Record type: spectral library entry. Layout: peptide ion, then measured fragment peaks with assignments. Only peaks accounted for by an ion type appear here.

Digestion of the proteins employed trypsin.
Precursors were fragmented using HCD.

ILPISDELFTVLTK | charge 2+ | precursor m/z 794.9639
1) 1152.62 ... 100 <y10+>
2) 681.88 ... 76 <y12++>
3) 183.15 ... 69 <internal LP-CO>
4) 199.18 ... 33 <a2+>
5) 1362.76 ... 31 <y12+>
6) 211.14 ... 27 <internal LP>
7) 1265.70 ... 18 <y11+>
8) 227.17 ... 17 <b2+>
9) 1065.58 ... 13 <y9+>
10) 248.16 ... 12 <y2+>
11) 708.43 ... 12 <y6+>
12) 821.52 ... 11 <y7+>
13) 361.25 ... 11 <y3+>
14) 561.36 ... 9 <y5+>
15) 298.18 ... 9 <internal PIS>
16) 950.56 ... 9 <y8+>
17) 542.25 ... 9 <internal PISDE>
18) 413.20 ... 7 <internal PISD>
19) 460.32 ... 7 <y4+>
20) 738.42 ... 6 <y13++>
21) 324.23 ... 5 <b3+>
22) 147.11 ... 4 <y1+>
Certainty: almost certain

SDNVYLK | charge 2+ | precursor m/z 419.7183
1) 147.11 ... 100 <y1+>
2) 175.07 ... 82 <a2+>
3) 423.26 ... 81 <y3+>
4) 636.37 ... 72 <y5+>
5) 86.10 ... 70 <L/I immonium>
6) 260.19 ... 70 <y2+>
7) 203.06 ... 69 <b2+>
8) 129.10 ... 62 <y1-H2O+>
9) 377.18 ... 48 <internal NVY>
10) 130.08 ... 40 <y1-NH3+>
11) 214.12 ... 34 <internal NV>
12) 136.07 ... 29 <Y immonium>
13) 751.39 ... 29 <y6+>
14) 522.33 ... 27 <y4+>
15) 84.08 ... 26 <K-NH3 immonium>
16) 329.14 ... 26 <internal DNV>
17) 317.11 ... 25 <b3+>
18) 186.12 ... 24 <internal NV-CO>
19) 87.05 ... 21 <N immonium>
20) 230.08 ... 21 <internal DN>
21) 619.35 ... 21 <y5-NH3+>
22) 734.36 ... 17 <y6-NH3+>
23) 416.18 ... 11 <b4+>
24) 263.14 ... 11 <internal VY>
25) 87.10 ... 9 <L/I immonium 13C>
26) 185.05 ... 8 <b2-H2O+>
27) 202.08 ... 7 <internal DN-CO>
Certainty: almost certain

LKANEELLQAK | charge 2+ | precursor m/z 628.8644
1) 1015.54 ... 100 <y9+>
2) 129.10 ... 70 <y1-H2O+>
3) 572.32 ... 36 <y10++>
4) 944.50 ... 26 <y8+>
5) 242.19 ... 24 <b2+>
6) 147.11 ... 15 <y1+>
7) 218.15 ... 13 <y2+>
8) 830.46 ... 12 <y7+>
9) 346.21 ... 11 <y3+>
10) 563.81 ... 10 <y10-NH3++>
11) 701.42 ... 8 <y6+>
12) 328.20 ... 7 <y3-H2O+>
13) 620.35 ... 7 <precursor-NH3++>
14) 685.35 ... 7 <b6+>
15) 459.29 ... 7 <y4+>
16) 130.09 ... 7 <y1-NH3+>
17) 101.07 ... 3 <Q immonium>
Certainty: almost certain

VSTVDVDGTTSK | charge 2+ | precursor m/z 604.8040
1) 822.39 ... 100 <y8+>
2) 1022.50 ... 38 <y10+>
3) 921.45 ... 32 <y9+>
4) 270.14 ... 32 <b3-H2O+>
5) 608.29 ... 26 <y6+>
6) 493.26 ... 24 <y5+>
7) 707.36 ... 18 <y7+>
8) 1109.52 ... 17 <y11+>
9) 147.11 ... 17 <y1+>
10) 187.11 ... 15 <b2+>
11) 159.11 ... 12 <a2+>
12) 129.10 ... 12 <y1-H2O+>
13) 804.38 ... 11 <y8-H2O+>
Certainty: almost certain

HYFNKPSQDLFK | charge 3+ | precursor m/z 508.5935
1) 129.10 ... 100 <y1-H2O+>
2) 834.43 ... 72 <y7+>
3) 301.13 ... 69 <b2+>
4) 110.07 ... 64 <H immonium>
5) 147.11 ... 55 <y1+>
6) 120.08 ... 46 <F immonium>
7) 273.13 ... 46 <a2+>
8) 417.72 ... 44 <y7++>
9) 430.19 ... 35 <b3-H2O+>
10) 136.07 ... 34 <Y immonium>
11) 337.16 ... 34 <b5-NH3++>
12) 737.38 ... 29 <y6+>
13) 130.09 ... 28 <y1-NH3+>
14) 562.24 ... 26 <b4+>
15) 690.35 ... 25 <b5+>
16) 559.26 ... 23 <b9++>
17) 407.26 ... 21 <y3+>
18) 448.20 ... 20 <b3+>
19) 294.18 ... 19 <y2+>
20) 502.92 ... 18 <precursor-NH3+++>
Certainty: almost certain